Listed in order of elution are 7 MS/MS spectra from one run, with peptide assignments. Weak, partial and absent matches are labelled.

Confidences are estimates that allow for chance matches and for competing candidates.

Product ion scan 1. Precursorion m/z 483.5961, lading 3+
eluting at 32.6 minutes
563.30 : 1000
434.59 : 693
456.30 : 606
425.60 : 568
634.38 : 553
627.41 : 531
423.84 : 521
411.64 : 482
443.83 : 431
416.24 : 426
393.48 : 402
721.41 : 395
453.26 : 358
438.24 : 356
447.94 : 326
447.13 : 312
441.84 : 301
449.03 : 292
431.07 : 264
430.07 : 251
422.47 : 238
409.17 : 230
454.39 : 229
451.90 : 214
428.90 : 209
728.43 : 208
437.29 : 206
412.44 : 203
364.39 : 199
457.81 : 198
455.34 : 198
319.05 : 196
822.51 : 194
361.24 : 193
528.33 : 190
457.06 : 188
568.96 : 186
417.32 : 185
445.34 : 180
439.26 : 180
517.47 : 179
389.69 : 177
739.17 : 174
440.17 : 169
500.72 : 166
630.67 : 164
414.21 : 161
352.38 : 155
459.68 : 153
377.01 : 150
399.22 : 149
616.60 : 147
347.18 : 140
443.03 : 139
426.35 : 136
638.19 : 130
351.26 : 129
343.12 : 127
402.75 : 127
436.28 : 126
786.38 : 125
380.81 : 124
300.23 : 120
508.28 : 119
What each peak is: y4 416.24, y5 +F 563.30, y6 +A 634.38, y7 +S 721.41, y7 2+ 361.24, y8 +T 822.51, y8 2+ 411.64, b5 528.33, b6 +V 627.41, b7 +T 728.43, b9 2+ +SA 443.83, b10 2+ +F 517.47, b12 2+ +PT 616.60, b4-NH3 414.21, y4-NH3 or b8-H2O 2+ 399.22
Putative IDs:
* KNSTPVTSAFPTAK | 99%
Calculated monoisotopic mass: 1447.7671 Da
Mass error: -0.4 ppm

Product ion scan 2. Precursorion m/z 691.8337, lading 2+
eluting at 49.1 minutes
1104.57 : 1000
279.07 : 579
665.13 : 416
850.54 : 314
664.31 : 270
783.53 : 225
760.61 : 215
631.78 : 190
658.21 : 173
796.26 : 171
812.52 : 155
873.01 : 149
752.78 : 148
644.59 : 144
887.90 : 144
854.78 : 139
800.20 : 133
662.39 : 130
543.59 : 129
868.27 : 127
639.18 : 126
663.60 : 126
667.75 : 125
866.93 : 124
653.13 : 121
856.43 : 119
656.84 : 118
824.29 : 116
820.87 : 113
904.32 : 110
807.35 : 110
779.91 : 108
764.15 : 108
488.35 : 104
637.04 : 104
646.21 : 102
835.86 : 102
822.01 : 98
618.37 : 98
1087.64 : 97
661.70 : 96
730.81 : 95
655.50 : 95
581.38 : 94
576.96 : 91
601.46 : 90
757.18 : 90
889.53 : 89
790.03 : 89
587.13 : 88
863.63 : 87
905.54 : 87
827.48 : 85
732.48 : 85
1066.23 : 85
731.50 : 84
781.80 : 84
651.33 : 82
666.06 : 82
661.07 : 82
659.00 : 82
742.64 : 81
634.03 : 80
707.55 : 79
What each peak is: none made
Putative IDs: unknown

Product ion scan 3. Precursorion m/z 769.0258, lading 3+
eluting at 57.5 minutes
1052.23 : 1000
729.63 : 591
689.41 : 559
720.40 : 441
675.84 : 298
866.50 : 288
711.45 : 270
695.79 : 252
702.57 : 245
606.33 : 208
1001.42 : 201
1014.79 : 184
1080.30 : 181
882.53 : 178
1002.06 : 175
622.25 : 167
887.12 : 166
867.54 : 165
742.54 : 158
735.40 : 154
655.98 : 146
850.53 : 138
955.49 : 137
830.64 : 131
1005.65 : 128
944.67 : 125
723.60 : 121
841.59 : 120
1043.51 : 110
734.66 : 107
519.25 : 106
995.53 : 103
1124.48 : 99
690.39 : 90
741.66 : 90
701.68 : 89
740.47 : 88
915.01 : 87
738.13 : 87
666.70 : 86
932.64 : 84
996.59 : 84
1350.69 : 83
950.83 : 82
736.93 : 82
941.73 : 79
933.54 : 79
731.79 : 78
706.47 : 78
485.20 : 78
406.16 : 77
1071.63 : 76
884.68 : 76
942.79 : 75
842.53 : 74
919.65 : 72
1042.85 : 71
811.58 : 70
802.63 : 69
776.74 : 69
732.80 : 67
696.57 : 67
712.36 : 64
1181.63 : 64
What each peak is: y3 +QMK 406.16, y4 +L 519.25, y5 +S 606.33, y7 +IM[+15.9949] 866.50, y8 +E 995.53, y9 +E 1124.48, y11 +PE 1350.69, y11 2+ 675.84, y14 2+ +THA 830.64, y15 2+ +L 887.12, y16 2+ +D 944.67, y17 2+ +N 1001.42, y18 2+ +T 1052.23, b9 955.49, b11 +PE 1181.63, b12 2+ +E 655.98, b13 2+ +E 720.40, b14 2+ +I 776.74, b15 2+ +M[+15.9949] 850.53, b17 2+ +SL 950.83, b18 2+ +Q 1014.79, b19 2+ +M 1080.30, b15-H2O 2+ 841.59, b18-H2O 2+ 1005.65, y12 2+ or b13-H2O 2+ 711.45, y6-H2O or y19 3+ 735.40, y7 iso1 867.54
Putative IDs:
* TTTNDLTHAPEEEIM[+15.9949]SLQMK | 98%
Calculated monoisotopic mass: 2304.0614 Da
Mass error: -2.5 ppm

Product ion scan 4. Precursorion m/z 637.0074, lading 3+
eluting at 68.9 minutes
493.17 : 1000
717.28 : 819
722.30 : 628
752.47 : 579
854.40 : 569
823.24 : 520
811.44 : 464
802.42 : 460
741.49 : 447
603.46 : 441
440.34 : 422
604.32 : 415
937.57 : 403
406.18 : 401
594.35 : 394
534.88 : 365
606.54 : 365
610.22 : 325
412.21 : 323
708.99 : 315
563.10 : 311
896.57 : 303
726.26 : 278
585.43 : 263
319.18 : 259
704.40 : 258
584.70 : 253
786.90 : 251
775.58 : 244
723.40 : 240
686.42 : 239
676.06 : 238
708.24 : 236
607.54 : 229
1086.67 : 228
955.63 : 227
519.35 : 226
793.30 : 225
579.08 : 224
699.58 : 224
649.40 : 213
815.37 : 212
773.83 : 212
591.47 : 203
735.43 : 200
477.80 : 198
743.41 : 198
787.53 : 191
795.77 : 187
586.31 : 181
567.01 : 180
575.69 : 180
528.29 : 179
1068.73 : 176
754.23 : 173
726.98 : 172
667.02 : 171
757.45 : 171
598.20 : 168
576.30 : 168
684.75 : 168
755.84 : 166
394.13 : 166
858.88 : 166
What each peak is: y3 +GSR 319.18, y4 +S 406.18, y5 +S 493.17, y7 +TQ 722.30, y8 +T 823.24, y9 2+ +M 477.80, y10 2+ +T 528.29, y11 2+ +L 584.70, y13 2+ +TV 684.75, y14 2+ +T 735.43, b5 440.34, b8 +TTV 741.49, b9 +L 854.40, b10 +T 955.63, b11 +M 1086.67, b12 2+ +T 594.35, b14 2+ +TQ 708.99, b15 2+ +S 752.47, b16 2+ +S 795.77, y7-H2O 704.40, b11-H2O 2+ 534.88, b15-H2O 2+ 743.41, b16-H2O 2+ 786.90, y8 2+ or a5 412.21
Putative IDs:
* VGLGITTVLTMTTQSSGSR | 99%
Calculated monoisotopic mass: 1907.9986 Da
Mass error: +0.9 ppm

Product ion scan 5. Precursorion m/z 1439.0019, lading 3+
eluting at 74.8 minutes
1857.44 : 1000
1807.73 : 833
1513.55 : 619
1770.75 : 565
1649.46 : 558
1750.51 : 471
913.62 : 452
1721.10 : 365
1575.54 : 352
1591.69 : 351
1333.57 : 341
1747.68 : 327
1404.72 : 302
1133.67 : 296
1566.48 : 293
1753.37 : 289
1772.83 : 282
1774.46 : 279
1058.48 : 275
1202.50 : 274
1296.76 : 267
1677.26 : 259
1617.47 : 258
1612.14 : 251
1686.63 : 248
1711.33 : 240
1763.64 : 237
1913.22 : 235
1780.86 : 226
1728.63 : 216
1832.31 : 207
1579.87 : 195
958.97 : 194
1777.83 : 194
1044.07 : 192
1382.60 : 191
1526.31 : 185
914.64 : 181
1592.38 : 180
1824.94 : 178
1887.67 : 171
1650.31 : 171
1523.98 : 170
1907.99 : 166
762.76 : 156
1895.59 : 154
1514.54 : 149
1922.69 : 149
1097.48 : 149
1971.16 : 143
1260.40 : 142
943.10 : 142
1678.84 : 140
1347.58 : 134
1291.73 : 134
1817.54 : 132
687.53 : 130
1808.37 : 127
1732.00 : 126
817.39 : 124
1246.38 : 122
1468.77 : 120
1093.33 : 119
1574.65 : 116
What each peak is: y6 687.53, y8 +PE 913.62, y10 +GY 1133.67, y11 +Y 1296.76, y13 +NL 1523.98, y13 2+ 762.76, y16 2+ +FVD 943.10, y19 2+ +VSN 1093.33, y21 2+ +FA 1202.50, y23 2+ +FD 1333.57, y27 2+ 1513.55, y33 2+ 1807.73, b7 817.39, b17-NH3 1780.86, b29 2+ or y29 2+ 1591.69, y8 iso1 914.64
Putative IDs:
* FVENIVDSDDGVSASDFDFAVSNFVDNLYGYPEGKDVLR | 90%
Calculated monoisotopic mass: 4313.9917 Da
Mass error: -1.8 ppm

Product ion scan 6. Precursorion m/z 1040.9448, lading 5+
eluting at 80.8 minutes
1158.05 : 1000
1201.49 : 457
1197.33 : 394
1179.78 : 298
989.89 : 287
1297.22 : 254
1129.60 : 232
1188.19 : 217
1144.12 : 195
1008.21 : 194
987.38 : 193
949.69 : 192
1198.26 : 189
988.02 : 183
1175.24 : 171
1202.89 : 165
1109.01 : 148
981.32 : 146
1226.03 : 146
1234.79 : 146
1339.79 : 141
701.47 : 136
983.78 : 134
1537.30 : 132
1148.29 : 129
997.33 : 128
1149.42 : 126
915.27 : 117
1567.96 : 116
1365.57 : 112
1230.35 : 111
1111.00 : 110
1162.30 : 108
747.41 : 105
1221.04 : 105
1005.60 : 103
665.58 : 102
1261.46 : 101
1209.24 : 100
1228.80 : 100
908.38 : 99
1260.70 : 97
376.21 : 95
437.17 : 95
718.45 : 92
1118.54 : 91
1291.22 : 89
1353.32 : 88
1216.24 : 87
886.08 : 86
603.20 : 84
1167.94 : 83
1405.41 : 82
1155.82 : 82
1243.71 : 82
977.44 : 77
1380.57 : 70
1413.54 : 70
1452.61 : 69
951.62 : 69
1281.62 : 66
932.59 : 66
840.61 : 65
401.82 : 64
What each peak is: none made
Putative IDs: unidentified

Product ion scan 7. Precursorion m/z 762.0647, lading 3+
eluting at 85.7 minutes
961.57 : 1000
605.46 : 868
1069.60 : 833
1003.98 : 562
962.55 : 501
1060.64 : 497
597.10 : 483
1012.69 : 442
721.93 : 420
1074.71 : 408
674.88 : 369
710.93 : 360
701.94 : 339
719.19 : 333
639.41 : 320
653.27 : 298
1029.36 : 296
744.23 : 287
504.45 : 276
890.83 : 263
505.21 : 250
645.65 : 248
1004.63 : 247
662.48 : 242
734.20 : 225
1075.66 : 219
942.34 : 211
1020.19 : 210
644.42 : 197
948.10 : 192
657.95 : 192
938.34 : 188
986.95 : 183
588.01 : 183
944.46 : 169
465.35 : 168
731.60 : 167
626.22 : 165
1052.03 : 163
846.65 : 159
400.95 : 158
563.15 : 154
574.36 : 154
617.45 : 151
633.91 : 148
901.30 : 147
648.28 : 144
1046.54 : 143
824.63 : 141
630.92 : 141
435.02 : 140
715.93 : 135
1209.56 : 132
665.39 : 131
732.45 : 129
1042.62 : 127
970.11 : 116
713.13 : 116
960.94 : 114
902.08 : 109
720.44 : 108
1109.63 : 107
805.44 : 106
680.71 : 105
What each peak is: none made
Putative IDs: unidentified

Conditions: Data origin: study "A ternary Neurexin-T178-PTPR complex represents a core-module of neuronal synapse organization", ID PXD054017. Species in the dataset: Mus musculus and Rattus norvegicus. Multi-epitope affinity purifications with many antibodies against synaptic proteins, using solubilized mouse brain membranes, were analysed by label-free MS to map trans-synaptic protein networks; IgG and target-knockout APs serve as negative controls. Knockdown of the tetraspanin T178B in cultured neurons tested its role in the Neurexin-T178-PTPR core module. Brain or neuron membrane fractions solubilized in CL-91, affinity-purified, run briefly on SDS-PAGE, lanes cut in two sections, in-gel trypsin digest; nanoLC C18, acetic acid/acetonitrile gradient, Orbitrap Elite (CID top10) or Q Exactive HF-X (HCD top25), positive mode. The sample: material: brain membrane fraction; genotype: HA-NLGN1 knock-in; treatment: affinity purification with anti-HA-NLGN1; method: Orbitrap Elite, CID top10. Enzyme: trypsin. The fragment scans are low resolution (about ±0.5 m/z).